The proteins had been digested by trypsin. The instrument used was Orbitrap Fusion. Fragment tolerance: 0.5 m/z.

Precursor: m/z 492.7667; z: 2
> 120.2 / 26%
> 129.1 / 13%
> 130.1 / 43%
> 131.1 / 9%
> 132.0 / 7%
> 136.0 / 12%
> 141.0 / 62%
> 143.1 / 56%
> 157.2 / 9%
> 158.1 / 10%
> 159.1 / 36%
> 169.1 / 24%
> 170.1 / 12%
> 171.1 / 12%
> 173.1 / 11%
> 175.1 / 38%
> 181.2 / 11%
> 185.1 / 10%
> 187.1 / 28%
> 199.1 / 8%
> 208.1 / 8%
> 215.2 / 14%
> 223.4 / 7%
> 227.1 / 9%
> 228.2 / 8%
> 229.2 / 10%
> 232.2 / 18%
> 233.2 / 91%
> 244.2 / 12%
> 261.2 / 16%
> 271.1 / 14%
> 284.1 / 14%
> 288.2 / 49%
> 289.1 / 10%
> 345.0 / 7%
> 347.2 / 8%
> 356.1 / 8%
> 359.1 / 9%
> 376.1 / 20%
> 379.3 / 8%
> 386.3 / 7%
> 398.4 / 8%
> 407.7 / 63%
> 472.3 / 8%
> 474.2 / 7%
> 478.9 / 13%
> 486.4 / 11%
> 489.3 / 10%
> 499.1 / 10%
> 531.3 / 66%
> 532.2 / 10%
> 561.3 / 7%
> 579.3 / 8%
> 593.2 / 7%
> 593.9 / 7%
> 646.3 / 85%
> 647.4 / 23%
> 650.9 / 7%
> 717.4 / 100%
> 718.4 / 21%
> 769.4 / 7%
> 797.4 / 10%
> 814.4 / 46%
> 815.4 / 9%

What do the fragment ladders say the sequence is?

The precursor m/z of 492.7667 at charge 2+ translates to a neutral mass of 983.519 Da.

y ions, from the C-terminus, starting at water plus a proton (19.018):
y1 175.1: +156.1 = R
y2 288.2: +113.1 = L/I
y3 474.2: +186.0 = W
y4 531.3: +57.1 = G
y5 646.3: +115.0 = D
y6 717.4: +71.1 = A
y7 814.4: +97.0 = P
From the last y ion up to MH+: 170.1 = a gap consistent with A + V, or G + L/I

So far the sequence reads <gap 170.1>PADGWLR, with masses in place of the unread parts. Leu and Ile weigh the same, so both are written L.

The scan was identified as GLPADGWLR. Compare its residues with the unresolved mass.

Gap 170.1 -> GL (170.106)
The peptide's calculated mass is 983.519 Da.

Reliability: 99%
Peak identities:
  143.1 a2
  157.2 y1-H2O
  158.1 y1-NH3
  159.1 imm. W
  171.1 b2
  175.1 y1
  271.1 y2-NH3
  288.2 y2
  407.7 y7^2
  474.2 y3
  531.3 y4
  532.2 y4+i
  646.3 y5
  647.4 y5+i
  717.4 y6
  718.4 y6+i
  797.4 y7-NH3
  814.4 y7
  815.4 y7+i